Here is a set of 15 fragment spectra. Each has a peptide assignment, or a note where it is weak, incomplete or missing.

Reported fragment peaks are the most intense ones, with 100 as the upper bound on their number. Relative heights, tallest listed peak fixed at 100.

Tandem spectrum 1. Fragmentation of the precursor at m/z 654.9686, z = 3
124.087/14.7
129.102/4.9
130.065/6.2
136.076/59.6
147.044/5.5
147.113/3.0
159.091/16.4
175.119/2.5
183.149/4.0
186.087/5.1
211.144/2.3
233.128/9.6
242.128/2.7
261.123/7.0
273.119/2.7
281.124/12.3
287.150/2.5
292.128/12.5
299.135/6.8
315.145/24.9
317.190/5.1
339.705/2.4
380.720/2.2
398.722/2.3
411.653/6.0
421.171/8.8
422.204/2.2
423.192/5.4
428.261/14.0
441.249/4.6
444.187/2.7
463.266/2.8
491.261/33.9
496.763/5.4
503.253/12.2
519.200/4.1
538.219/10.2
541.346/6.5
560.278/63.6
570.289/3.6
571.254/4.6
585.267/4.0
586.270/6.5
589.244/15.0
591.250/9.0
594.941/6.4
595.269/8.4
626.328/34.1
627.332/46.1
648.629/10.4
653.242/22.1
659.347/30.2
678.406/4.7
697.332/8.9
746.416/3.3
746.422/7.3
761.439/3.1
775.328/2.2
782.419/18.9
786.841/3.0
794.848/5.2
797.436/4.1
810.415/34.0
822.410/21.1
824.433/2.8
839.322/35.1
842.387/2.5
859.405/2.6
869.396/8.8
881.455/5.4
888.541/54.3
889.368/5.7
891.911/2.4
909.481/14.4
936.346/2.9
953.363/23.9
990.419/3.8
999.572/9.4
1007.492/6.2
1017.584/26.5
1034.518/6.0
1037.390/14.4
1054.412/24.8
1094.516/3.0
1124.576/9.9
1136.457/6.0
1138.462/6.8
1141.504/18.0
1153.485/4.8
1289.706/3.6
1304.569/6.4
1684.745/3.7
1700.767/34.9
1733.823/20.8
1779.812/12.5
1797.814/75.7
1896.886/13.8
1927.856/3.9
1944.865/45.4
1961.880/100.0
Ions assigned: no ion series assigned
Candidate peptides: none found

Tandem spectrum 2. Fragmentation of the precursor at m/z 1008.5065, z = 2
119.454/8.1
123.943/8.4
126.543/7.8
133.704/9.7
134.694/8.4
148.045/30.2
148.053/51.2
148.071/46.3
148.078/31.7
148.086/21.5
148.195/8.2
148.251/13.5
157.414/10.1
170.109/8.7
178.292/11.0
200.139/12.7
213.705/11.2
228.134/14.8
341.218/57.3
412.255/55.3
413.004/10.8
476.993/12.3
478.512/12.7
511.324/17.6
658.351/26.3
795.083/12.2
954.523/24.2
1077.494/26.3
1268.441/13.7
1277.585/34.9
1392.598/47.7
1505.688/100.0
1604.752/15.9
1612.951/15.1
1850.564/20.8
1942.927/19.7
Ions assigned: y6 658.351; y10 1077.494; y12 +EA 1277.585; y13 +D 1392.598; y14 +L 1505.688; y15 +V 1604.752; b2 +[+57.0215]-GI 228.134; b3 +L 341.218; b4 +A 412.255; b5 +V 511.324; a2 200.139
Candidate peptides:
1. [+57.0215]-GILAVLDEAC[+57.0215]STAGPITDR [35%]

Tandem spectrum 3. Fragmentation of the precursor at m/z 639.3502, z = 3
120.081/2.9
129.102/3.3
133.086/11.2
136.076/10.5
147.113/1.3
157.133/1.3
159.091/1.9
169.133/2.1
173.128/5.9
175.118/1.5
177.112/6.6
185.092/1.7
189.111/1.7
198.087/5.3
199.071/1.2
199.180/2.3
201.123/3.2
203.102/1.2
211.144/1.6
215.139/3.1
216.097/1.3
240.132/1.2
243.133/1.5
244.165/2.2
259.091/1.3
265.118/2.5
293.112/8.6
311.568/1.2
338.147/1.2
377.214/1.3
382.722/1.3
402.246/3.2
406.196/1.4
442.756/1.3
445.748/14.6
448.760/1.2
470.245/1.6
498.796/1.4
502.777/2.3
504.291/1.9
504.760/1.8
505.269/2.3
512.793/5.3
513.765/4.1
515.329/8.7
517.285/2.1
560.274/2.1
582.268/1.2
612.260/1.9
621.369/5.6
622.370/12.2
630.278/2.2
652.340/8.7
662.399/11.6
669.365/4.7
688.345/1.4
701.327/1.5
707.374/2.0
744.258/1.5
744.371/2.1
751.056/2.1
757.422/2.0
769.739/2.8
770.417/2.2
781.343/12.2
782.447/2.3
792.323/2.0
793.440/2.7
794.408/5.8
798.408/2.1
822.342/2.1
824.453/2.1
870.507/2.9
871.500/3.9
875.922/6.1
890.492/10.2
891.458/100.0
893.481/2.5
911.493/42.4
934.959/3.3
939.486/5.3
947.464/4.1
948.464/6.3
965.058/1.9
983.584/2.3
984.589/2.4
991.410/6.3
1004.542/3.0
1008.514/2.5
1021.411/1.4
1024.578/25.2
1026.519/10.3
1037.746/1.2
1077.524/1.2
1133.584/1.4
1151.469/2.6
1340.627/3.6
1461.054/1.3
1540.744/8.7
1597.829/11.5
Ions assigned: y1 +K 147.113; y7 707.374; y8 +S 794.408; y9 +P 891.458; y10 +L 1004.542; y10 2+ 502.777; y11 +E 1133.584; b2 +LS 201.123; b6 669.365; b7 +I 782.447; b8 +E 911.493; b9 +L 1024.578; b9 2+ 512.793; y1-H2O 129.102; b6-NH3 652.340; b7-H2O 2+ 382.722; b8-H2O 893.481; a2 173.128; int. PS 185.092; int. LP 211.144; int. IE-CO 215.139; int. IE 243.133
Candidate peptides:
1. LSRQPSIELPSMAVASTK with an M+1 precursor [90%]
Mods: none
Species: Mus musculus
Residues whose order the peaks leave open: L1-S2, R3-S6, M12-T17

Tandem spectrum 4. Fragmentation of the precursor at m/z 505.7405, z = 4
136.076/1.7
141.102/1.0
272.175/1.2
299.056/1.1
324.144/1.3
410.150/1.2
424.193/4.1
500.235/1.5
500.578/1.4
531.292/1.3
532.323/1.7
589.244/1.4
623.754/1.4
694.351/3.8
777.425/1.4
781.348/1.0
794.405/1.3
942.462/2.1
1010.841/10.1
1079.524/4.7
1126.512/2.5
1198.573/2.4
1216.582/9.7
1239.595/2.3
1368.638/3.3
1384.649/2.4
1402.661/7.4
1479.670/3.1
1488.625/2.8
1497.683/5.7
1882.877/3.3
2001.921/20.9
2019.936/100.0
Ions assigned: no ion series assigned
Candidate peptides: no reliable match

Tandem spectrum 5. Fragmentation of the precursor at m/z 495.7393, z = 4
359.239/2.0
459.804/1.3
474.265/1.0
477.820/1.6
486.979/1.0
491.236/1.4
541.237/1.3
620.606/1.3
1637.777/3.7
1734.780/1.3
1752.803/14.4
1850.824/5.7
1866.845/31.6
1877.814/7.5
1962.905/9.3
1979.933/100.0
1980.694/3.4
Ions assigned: y3 +LAR 359.239; y4 +D 474.265; y14 1637.777; y15 +D 1752.803; y16 +N 1866.845; b15 1734.780; precursor-H2O 4+ 491.236; precursor 1979.933
Candidate peptides:
1. LNDLEDALQQAKEDLAR with a calcium ion in place of two protons (+37.947 Da) (unlocalised) [40%]

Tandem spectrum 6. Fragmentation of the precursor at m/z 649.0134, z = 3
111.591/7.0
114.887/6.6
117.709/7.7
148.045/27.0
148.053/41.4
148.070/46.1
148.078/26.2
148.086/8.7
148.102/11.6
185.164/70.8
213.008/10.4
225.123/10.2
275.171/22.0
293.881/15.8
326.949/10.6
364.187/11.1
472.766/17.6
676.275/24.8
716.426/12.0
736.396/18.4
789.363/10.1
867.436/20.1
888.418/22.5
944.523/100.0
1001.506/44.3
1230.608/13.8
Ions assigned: no ion series assigned
Candidate peptides: unidentified

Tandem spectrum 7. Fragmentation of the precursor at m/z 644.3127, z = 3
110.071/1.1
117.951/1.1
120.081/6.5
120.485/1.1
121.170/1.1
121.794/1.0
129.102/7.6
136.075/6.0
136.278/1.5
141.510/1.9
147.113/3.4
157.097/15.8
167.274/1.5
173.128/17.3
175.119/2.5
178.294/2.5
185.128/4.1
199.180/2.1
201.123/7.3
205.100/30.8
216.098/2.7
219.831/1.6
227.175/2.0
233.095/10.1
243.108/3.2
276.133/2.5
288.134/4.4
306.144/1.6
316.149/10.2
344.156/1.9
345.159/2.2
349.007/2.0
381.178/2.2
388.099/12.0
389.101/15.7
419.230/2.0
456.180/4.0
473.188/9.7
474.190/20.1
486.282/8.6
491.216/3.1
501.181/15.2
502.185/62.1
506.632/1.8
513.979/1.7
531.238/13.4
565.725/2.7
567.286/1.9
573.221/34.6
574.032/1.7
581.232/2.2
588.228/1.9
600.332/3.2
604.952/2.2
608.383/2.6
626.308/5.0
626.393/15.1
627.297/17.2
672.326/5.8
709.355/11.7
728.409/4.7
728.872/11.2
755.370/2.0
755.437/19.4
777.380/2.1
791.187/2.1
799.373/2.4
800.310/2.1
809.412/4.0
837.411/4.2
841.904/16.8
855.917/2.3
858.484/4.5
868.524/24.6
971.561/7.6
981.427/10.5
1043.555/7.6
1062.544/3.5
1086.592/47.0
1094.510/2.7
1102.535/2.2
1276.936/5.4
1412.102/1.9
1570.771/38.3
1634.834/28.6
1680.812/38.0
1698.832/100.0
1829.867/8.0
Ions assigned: y1 +K 147.113; y3 +SM[+15.9949] 381.178; y6 +SQL 709.355; y7 +Q 837.411; y11 2+ 672.326; y12 2+ +L 728.872; y13 +N 1570.771; y14 +Q 1698.832; y15 +M 1829.867; b2 +TM 233.095; b8 981.427; b9 +L 1094.510; y1-H2O 129.102; y13-NH3 2+ 777.380; y14-CH4SO 1634.834; y14-H2O 1680.812; a2 205.100; int. QSQ 344.156
Candidate peptides:
1. TMQNLEIELQSQLSM[+15.9949]K + a sodium ion in place of a proton (+21.982 Da) (site open) [90%]

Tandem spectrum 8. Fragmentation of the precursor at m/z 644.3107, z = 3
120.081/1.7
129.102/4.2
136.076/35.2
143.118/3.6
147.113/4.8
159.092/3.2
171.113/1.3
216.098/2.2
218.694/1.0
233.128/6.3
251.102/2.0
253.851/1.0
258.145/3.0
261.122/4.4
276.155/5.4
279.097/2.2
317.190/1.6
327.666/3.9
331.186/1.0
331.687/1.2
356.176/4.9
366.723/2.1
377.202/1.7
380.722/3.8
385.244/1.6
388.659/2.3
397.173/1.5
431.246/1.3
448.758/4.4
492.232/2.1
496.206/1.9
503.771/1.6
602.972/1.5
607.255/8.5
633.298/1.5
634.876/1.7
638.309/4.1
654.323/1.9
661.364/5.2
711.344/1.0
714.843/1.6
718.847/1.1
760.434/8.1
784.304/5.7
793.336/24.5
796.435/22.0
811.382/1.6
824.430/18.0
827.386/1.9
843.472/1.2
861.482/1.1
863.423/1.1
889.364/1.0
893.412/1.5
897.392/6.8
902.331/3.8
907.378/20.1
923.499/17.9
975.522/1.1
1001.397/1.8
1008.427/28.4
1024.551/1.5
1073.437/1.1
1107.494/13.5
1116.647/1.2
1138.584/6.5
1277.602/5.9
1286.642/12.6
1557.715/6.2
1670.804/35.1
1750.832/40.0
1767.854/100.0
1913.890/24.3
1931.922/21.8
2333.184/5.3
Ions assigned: y1 +K 147.113; y2 +E 276.155; y3 +T 377.202; y4 +D 492.232; y5 +D 607.255; y6 +W 793.336; y6 2+ 397.173; y7 +N 907.378; y8 +T 1008.427; y12 2+ 714.843; y13 +E 1557.715; y14 +I 1670.804; y15 +P 1767.854; b2 +YP 261.122; b8 923.499; b9 +T 1024.551; b10 +N 1138.584; y1-H2O 129.102; y2-H2O 258.145; y6-NH3 2+ 388.659; y7-H2O 889.364; y8-NH3 2+ 496.206; y14-NH3 2+ 827.386; y15-NH3 1750.832; b9-H2O 2+ 503.771; b11-NH3 2+ 654.323; b12-H2O 2+ 711.344; a2 233.128; precursor-H2O 3+ 638.309; int. GI-CO 143.118; int. GI 171.113; int. TN 216.098; int. GIIT 385.244; Imm-Y 136.076; Imm-W 159.092
Candidate peptides:
1. YPIEHGIITNWDDTEK [75%]

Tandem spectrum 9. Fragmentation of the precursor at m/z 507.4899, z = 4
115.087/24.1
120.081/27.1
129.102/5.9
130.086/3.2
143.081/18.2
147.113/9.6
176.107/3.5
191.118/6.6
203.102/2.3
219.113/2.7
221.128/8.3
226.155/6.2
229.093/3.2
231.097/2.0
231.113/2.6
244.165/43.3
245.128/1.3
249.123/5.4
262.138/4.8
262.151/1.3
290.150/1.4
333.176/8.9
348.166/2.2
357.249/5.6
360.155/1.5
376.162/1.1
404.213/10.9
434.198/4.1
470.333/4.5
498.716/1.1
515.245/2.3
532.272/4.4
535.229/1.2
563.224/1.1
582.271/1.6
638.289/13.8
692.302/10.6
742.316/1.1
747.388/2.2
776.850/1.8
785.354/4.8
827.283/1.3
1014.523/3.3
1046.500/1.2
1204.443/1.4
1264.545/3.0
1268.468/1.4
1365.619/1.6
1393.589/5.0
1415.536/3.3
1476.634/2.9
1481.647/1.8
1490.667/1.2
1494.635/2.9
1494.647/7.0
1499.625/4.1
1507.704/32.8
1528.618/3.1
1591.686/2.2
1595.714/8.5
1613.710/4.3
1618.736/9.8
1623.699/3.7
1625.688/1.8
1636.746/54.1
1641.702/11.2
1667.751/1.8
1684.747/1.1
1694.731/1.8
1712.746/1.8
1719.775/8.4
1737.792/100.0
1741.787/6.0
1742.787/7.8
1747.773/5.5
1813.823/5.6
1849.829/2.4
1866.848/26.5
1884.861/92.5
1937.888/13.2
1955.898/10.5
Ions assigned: no ion series assigned
Candidate peptides: no reliable match

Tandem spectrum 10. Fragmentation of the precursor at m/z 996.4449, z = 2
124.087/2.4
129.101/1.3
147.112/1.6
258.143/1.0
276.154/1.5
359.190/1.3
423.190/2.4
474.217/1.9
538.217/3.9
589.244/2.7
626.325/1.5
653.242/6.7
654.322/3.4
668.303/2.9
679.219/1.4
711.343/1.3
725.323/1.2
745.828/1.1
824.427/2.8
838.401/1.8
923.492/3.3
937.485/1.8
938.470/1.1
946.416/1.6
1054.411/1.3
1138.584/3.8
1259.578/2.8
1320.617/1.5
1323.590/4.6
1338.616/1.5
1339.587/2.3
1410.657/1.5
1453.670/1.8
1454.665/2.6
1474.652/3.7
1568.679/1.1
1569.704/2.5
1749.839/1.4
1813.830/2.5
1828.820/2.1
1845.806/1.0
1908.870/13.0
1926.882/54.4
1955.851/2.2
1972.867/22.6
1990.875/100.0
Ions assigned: y1 +K 147.112; y2 +E 276.154; y3 +M[+15.9949] 423.190; y4 +D 538.217; y5 +D 653.242; y8 +TNW 1054.411; b8 938.470; b12 1454.665; b13 +D 1569.704; y1-H2O 129.101; y2-H2O 258.143; y3-CH4SO 359.190; y4-CH4SO 474.217; y5-CH4SO 589.244
Candidate peptides:
1. [+43.0058]-YPIEHGVVTNWDDM[+15.9949]EK [30%]

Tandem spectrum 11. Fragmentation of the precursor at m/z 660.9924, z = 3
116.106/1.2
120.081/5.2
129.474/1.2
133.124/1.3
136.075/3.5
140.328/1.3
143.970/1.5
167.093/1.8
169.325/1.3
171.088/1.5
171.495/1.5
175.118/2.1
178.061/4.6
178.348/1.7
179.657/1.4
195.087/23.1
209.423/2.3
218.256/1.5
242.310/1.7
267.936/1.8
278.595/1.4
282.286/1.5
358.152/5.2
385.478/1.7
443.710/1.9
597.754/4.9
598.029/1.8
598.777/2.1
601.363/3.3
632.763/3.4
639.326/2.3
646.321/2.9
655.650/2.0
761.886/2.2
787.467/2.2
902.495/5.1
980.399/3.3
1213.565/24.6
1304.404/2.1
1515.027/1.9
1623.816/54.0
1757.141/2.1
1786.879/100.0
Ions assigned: y1 +R 175.118; y5 601.363; y7 +SV 787.467; y8 +D 902.495; y14 2+ 761.886; y15 +T 1623.816; y16 +Y 1786.879; b2 +GH 195.087; b3 +Y 358.152; b9 980.399; b11 2+ +VD 597.754; a2 167.093; Imm-Y 136.075
Candidate peptides:
1. GHYTEGAELVDSVLDVVR, carrying a sodium ion in place of a proton (+21.982 Da) at an undetermined site [40%]

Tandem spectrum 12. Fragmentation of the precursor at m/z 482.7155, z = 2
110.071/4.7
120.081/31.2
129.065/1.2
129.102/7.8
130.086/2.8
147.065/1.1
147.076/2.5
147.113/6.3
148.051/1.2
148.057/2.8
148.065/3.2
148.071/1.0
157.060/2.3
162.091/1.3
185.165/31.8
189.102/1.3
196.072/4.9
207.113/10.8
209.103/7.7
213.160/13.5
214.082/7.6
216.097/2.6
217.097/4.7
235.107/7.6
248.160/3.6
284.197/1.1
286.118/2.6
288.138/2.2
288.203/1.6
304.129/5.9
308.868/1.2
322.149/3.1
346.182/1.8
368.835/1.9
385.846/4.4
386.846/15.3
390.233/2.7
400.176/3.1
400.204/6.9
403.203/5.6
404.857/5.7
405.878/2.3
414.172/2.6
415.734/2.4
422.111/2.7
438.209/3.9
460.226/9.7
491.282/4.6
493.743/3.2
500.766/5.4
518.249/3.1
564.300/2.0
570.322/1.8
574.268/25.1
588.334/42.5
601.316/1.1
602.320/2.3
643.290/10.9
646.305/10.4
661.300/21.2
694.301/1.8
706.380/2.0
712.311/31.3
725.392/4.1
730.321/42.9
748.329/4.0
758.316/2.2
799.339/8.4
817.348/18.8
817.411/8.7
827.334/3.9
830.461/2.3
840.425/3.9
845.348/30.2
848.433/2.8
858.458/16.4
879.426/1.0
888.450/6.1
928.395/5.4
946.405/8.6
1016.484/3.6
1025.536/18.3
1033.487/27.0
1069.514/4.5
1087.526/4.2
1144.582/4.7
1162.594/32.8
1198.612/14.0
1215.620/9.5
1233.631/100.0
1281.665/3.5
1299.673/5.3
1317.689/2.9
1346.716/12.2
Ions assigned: y4 346.182; y5 +G 403.203; y6 +G 460.226; y8 +GG 574.268; y9 +S 661.300; y10 +S[-18.0106] 730.321; y11 +S 817.348; b2 +FS 235.107; b3 +S[-18.0106] 304.129; y9-H2O 643.290; y9-H2O 2+ 322.149; y10-H2O 712.311; y11-H2O 799.339; y11-H2O 2+ 400.176; b2-H2O 217.097; b3-H2O 286.118; a2 207.113; int. S[-18.0106]SG-H2O 196.072; int. S[-18.0106]SG 214.082; Imm-F 120.081
Candidate peptides:
1. FSS[-18.0106]SGGGGGGGR [85%]
Mods: dehydration on S3
Precursor error: +0.6 ppm
Species: Homo sapiens
Residues whose order the peaks leave open: G9-R12

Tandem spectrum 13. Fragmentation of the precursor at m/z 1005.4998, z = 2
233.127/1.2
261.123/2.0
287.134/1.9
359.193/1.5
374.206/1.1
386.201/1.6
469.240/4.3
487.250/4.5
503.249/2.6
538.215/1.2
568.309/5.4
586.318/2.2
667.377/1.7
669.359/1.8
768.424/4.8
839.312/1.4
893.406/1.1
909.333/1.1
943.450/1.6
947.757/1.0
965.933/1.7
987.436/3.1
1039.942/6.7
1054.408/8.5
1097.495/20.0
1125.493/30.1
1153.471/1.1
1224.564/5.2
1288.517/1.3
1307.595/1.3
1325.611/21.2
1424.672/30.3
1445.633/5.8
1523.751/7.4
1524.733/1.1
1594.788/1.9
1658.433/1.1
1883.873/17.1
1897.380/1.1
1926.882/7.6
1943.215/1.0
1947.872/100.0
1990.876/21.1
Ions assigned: y9 1125.493; y10 +V 1224.564; y11 +T 1325.611; y12 +V 1424.672; y13 +V 1523.751; y14 +A 1594.788; b5 487.250; b6 +V 586.318; y11-H2O 1307.595; b5-H2O 469.240; b6-H2O 568.309; b7-H2O 667.377; b8-H2O 768.424; int. TNA 287.134; int. VTNA 386.201
Candidate peptides:
1. TVTNAVVTVPAYFNDS[+27.9949]QR [35%]

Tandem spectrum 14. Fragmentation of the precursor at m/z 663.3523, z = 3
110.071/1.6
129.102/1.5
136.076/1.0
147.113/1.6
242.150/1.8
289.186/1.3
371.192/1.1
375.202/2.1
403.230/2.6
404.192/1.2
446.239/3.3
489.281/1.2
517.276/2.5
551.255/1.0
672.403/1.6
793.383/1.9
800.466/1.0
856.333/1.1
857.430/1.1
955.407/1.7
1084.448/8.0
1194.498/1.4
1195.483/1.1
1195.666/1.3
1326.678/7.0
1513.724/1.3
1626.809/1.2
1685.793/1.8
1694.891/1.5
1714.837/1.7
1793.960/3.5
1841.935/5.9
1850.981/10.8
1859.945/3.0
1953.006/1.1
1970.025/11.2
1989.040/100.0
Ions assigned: y1 +K 147.113; y10 1195.666; y14 1694.891; y15 +V 1793.960; y16 +G 1850.981; b5 551.255; b7 +LE 793.383; b13 1513.724; b14 +L 1626.809; b15 2+ +S 857.430; b16 +K 1841.935; y1-H2O 129.102; y6-H2O 672.403; y7-H2O 800.466; Imm-H 110.071
Candidate peptides:
1. HGVQELEIELQSQLSKK with a sodium ion in place of a proton (+21.982 Da) (unlocalised) [90%]
Species: Homo sapiens

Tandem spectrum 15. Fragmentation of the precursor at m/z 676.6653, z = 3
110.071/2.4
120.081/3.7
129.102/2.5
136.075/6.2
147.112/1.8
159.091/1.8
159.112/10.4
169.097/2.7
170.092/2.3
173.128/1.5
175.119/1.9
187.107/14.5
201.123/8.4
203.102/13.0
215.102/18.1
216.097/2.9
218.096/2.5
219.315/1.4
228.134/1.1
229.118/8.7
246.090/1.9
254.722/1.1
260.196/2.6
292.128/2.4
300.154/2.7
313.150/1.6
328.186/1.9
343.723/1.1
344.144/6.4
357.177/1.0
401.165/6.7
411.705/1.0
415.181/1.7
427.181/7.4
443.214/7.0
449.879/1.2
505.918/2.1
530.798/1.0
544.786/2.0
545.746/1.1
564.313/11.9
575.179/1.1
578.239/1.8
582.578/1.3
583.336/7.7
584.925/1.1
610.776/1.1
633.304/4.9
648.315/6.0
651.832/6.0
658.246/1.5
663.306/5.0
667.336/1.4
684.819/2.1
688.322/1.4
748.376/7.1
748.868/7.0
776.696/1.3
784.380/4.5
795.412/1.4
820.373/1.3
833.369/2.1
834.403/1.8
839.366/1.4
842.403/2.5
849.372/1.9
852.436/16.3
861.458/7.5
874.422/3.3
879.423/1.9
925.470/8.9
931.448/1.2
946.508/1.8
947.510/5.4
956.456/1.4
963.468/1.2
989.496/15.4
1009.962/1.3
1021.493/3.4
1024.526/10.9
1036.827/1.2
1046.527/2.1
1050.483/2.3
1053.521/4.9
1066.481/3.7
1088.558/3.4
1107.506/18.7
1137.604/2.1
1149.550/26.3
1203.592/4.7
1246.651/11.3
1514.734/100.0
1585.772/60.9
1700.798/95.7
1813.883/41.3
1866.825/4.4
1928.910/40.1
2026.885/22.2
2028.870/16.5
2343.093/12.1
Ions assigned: y1 +K 147.112; y2 +L 260.196; y4 +WH 583.336; y6 +PD 795.412; y7 +G 852.436; y8 +H 989.496; y9 +V 1088.558; y9 2+ 544.786; y10 +D 1203.592; y11 2+ +V 651.832; y13 +PD 1514.734; y14 +A 1585.772; y15 +S[+27.9949] 1700.798; y16 +I 1813.883; y17 +D 1928.910; b2 +VD 215.102; b3 +I 328.186; b4 +S[+27.9949] 443.214; y1-H2O 129.102; y13-H2O 2+ 748.868; y14-H2O 2+ 784.380; a2 187.107; int. AP 169.097; int. DI-CO 201.123; int. DI 229.118; int. IS[+27.9949]A 300.154; int. DIS[+27.9949] 344.144; int. DIS[+27.9949]A 415.181; int. PDVD 427.181; int. PDVDVH 663.306; Imm-H 110.071; Imm-W 159.091
Candidate peptides:
1. VDIS[+27.9949]APDVDVHGPDWHLK [90%]
Mods: formylation on S4
Precursor error: -0.4 ppm
Species: Mus musculus
Residues whose order the peaks leave open: P6-D7, P13-D14, W15-H16

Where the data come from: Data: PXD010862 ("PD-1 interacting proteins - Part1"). Species sampled: Mus musculus. Digest: trypsin. These spectra were measured on Orbitrap Fusion Lumos. Peaks come from MaxQuant's processed lists, in which most multiply charged fragments are given as 1+.